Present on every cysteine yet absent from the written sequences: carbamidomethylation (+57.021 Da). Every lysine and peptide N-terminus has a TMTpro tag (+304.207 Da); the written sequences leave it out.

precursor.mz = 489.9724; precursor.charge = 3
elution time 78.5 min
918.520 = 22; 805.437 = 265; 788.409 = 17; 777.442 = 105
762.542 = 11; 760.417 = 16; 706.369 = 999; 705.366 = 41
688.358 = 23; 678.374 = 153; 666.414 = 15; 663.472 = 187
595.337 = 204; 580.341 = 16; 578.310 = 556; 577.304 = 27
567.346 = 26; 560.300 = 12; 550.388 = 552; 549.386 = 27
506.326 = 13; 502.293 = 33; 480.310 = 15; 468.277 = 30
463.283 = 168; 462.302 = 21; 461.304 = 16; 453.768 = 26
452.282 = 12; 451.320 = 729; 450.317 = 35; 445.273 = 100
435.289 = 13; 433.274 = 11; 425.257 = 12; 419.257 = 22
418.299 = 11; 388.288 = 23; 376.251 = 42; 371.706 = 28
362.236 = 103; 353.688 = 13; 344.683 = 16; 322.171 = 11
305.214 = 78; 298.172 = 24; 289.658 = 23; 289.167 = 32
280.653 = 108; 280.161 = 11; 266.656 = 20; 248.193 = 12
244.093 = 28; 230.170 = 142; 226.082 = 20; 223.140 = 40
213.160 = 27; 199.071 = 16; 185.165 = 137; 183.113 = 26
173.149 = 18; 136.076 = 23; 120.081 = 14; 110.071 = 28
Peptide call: GTDQVLVK
Certainty: confident
Could also be: -
Modified residues: only the fixed ones; Formula: C53[13C]14H116N12[15N]4O19; Calculated monoisotopic mass: 1466.8954 Da; Error: -0.0 ppm; Share of listed intensity explained: 76%; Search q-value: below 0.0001; From protein: Titin (TTN, Q8WZ42); Protein positions: 32213-32220; Protein's organism: Homo sapiens; Order not fixed by the main ion series: none
Marked peaks:
918.520 = 22 = b_6; 805.437 = 265 = b_5; 788.409 = 17 = b_5-NH3; 777.442 = 105 = a_5
762.542 = 11 = y_4; 760.417 = 16 = ?; 706.369 = 999 = b_4; 705.366 = 41 = ?
688.358 = 23 = b_4-H2O; 678.374 = 153 = a_4; 666.414 = 15 = ?; 663.472 = 187 = y_3
595.337 = 204 = ?; 580.341 = 16 = ?; 578.310 = 556 = b_3; 577.304 = 27 = ?
567.346 = 26 = ?; 560.300 = 12 = b_3-H2O; 550.388 = 552 = y_2; 549.386 = 27 = ?
506.326 = 13 = ?; 502.293 = 33 = ?; 480.310 = 15 = ?; 468.277 = 30 = ?
463.283 = 168 = b_2; 462.302 = 21 = ?; 461.304 = 16 = ?; 453.768 = 26 = ?
452.282 = 12 = ?; 451.320 = 729 = y_1; 450.317 = 35 = ?; 445.273 = 100 = b_2-H2O
435.289 = 13 = a_2; 433.274 = 11 = ?; 425.257 = 12 = ?; 419.257 = 22 = ?
418.299 = 11 = ?; 388.288 = 23 = ?; 376.251 = 42 = ?; 371.706 = 28 = ?
362.236 = 103 = b_1; 353.688 = 13 = ?; 344.683 = 16 = ?; 322.171 = 11 = ?
305.214 = 78 = cleaved tag; 298.172 = 24 = ?; 289.658 = 23 = ?; 289.167 = 32 = ?
280.653 = 108 = ?; 280.161 = 11 = ?; 266.656 = 20 = ?; 248.193 = 12 = ?
244.093 = 28 = DQ internal; 230.170 = 142 = ?; 226.082 = 20 = ?; 223.140 = 40 = ?
213.160 = 27 = VL internal; 199.071 = 16 = ?; 185.165 = 137 = VL-CO internal; 183.113 = 26 = ?
173.149 = 18 = ?; 136.076 = 23 = ?; 120.081 = 14 = ?; 110.071 = 28 = ?

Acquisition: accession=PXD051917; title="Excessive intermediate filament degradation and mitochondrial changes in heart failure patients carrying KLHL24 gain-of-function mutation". The biological material was derived from Homo sapiens. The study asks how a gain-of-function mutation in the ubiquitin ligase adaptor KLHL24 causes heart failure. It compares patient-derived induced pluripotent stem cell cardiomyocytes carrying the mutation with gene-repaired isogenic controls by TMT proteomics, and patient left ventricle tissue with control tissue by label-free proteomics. Proteolysis: trypsin. For these measurements the instrument was Orbitrap Exploris 480 and fragmentation was done by HCD.